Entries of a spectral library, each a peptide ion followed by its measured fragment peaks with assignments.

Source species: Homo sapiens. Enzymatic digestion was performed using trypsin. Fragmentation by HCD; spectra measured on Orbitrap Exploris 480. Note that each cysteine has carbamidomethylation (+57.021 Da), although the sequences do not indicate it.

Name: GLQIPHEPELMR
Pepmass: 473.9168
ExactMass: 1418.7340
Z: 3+
masses: [110.071,120.080,136.075,143.117,171.112,173.404,175.119,196.143,197.128,206.516,214.154,217.134,226.119,227.680,235.118,242.148,262.087,282.118,283.143,299.170,317.986,338.150,364.161,389.184,456.221,477.239,481.213,504.748,512.226,516.316,525.310,539.323,540.280,561.287,585.308,589.336,596.251,616.814,645.335,647.310,675.294,703.379,736.402,759.315,774.376,775.391,778.407,845.396,850.451,911.450,1008.483]
heights: [20,28,39,100,24,8,8,12,15,6,21,11,8,11,27,13,9,7,9,11,7,7,8,7,28,8,6,69,15,9,12,8,7,15,10,12,13,19,59,9,19,8,20,10,25,14,9,30,8,12,35]
assignment: ["immonium H",null,null,"a2","b2",null,"y1",null,null,null,"int. LQ-CO",null,null,null,"int. PH","int. LQ",null,null,null,"b3",null,null,"int. PHE",null,"y7++",null,null,"y8++",null,null,null,null,null,"y9++",null,null,null,null,"y5",null,null,null,null,null,"y6",null,null,null,null,null,"y8"]
ID confidence: almost certain, 99%

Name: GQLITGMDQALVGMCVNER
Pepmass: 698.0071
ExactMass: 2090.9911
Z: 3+
masses: [110.071,120.081,129.103,136.076,155.081,159.092,167.082,169.060,172.108,175.119,186.087,200.103,227.691,243.133,283.141,299.171,304.162,367.237,412.258,418.203,482.720,501.278,517.273,625.643,625.974,631.313,638.335,641.312,676.860,677.302,684.404,689.344,691.675,717.323,751.424,774.343,797.490,805.404,808.349,816.392,830.409,846.447,865.364,904.495,910.583,944.456,945.447,946.461,946.978,964.434,974.436,994.509,997.599,1008.520,1009.518,1010.526,1015.488,1077.515,1089.560,1110.547,1111.527,1128.566,1138.574,1148.554]
heights: [7,6,4,5,6,6,4,9,7,9,35,5,7,4,7,26,4,5,7,6,5,20,9,4,5,17,7,4,6,27,16,5,4,9,4,4,8,5,12,6,5,5,100,7,4,4,6,8,9,43,4,6,8,4,6,6,15,16,5,4,6,5,7,9]
assignment: [null,null,null,null,null,null,null,"b2-NH3","int. QA-CO","y1","b2","int. QA",null,null,null,"b3","y2",null,"b4","y3","y8++",null,"y4",null,null,null,null,null,null,"y5",null,null,null,null,null,null,null,null,"y6","b8",null,null,"y7",null,null,"b9","y17-NH3++",null,null,"y8",null,null,null,null,null,null,"b10","y9",null,null,null,"b11",null,"y10"]
ID confidence: highly likely, 90%

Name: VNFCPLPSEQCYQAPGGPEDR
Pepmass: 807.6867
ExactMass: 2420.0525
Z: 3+
masses: [133.043,136.075,139.980,148.797,155.081,160.029,175.119,183.150,214.118,226.154,227.685,290.144,292.130,308.107,314.138,361.186,364.171,371.174,378.212,422.148,442.193,452.160,459.214,493.218,511.221,516.241,521.215,573.263,602.225,630.281,632.287,652.315,674.286,680.293,686.323,694.316,703.357,710.305,714.328,727.091,727.335,727.506,731.351,765.284,782.321,798.368,812.361,837.346,845.859,893.343,909.408,926.434,951.441,964.384,986.075,1044.481,1089.483,1090.499,1103.466,1172.543,1174.524,1249.522,1332.543,1335.570]
heights: [5,11,2,2,2,2,7,2,13,3,3,3,5,6,3,12,28,5,6,6,8,3,2,4,2,5,9,5,3,11,2,2,2,2,2,7,5,2,4,2,100,2,20,3,5,29,3,4,15,11,6,11,3,7,3,4,9,4,3,2,5,7,3,2]
assignment: ["immonium C(cam)","immonium Y",null,null,"int. PG",null,"y1",null,"b2",null,null,"y2","int. YQ","int. FC",null,"b3","y7++","int. CPL",null,"int. NFC","int. PSEQ","int. QCY",null,"a4",null,"y4","b4","y5","int. PSEQC","y6",null,null,null,"y12-H2O++",null,null,"a6","y7-NH3","b6-NH3",null,"y7",null,"b6","int. PSEQCY",null,"y8",null,"y15-NH3++","y15++",null,"y9-NH3","y9",null,null,null,"b9","y10",null,null,"b10",null,"y11",null,null]
ID confidence: almost certain, 99%

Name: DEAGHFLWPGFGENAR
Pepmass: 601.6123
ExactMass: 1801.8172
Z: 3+
masses: [110.071,120.081,127.086,129.102,130.065,132.080,155.081,159.091,175.119,187.086,217.081,228.134,244.166,245.076,260.197,266.124,274.154,302.149,342.158,343.161,347.170,357.212,360.198,371.679,374.238,399.665,413.194,424.206,424.778,428.247,456.251,464.719,478.717,482.199,489.245,510.193,517.245,526.277,546.262,629.267,641.319,657.262,684.364,693.329,712.355,716.378,716.896,732.355,733.345,742.353,750.177,750.352,752.342,770.345,770.525,827.371,830.385,847.404,912.433,924.428,928.426,938.420,956.424,1110.491]
heights: [6,39,8,6,15,3,23,60,5,8,13,4,4,13,4,4,3,4,4,26,4,4,10,4,14,4,5,84,4,11,9,8,4,8,11,14,3,7,73,11,3,40,4,49,6,7,5,6,7,12,3,100,11,76,3,3,4,95,8,3,18,4,38,7]
assignment: ["immonium H","immonium F","int. PG-CO",null,null,null,"int. PG","immonium W","y1",null,"a2",null,null,"b2",null,"int. AGH",null,"int. PGF","int. GHF",null,"y6++",null,"y3",null,null,null,"int. AGHF","y8++",null,null,null,null,"b8++","a5","y4","b5","y9++",null,"y5","a6",null,"b6",null,"y6",null,null,null,null,null,"a7",null,"y7",null,"b7",null,null,"y8-NH3","y8",null,null,"a8","b8-H2O","b8","b10"]
ID confidence: almost certain, 99%

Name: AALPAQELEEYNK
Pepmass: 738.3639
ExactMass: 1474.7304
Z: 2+
masses: [115.086,129.101,136.075,141.102,143.081,147.112,169.096,175.118,199.180,211.144,227.173,227.681,230.095,256.163,258.089,261.155,290.079,296.123,297.156,298.211,361.197,387.131,389.143,424.219,426.196,448.227,486.201,517.745,523.255,523.750,539.281,553.259,577.272,601.790,602.278,610.790,615.245,667.332,668.319,676.342,682.296,689.807,729.318,729.822,747.372,795.383,797.360,861.418,906.424,924.426,960.427,990.458,1035.471,1045.490,1046.498,1047.485,1052.484,1089.527,1123.523,1200.557,1218.571,1220.575,1248.572,1378.597]
heights: [9,10,5,8,12,5,10,8,4,9,9,4,12,9,28,7,6,7,9,14,4,26,3,6,10,9,16,5,10,13,5,7,12,3,12,100,8,21,3,15,12,5,6,9,12,12,9,20,3,16,5,33,7,14,25,11,19,27,19,5,32,71,4,19]
assignment: ["a2","y1-H2O","immonium Y","int. PA-CO","b2","y1","int. PA",null,null,"int. LP",null,null,null,"b3",null,"y2",null,null,"int. PAQ",null,null,null,null,"y3","int. PAQE",null,null,"y8-H2O++",null,null,"int. PAQEL","y4",null,"y10-H2O++","y10-NH3++","y10++",null,"y11++","int. PAQELE",null,"y5",null,null,null,null,"y6",null,null,"y7-H2O","y7",null,null,null,null,null,null,"y8",null,"y9",null,null,"y10",null,null]
ID confidence: highly likely, 90%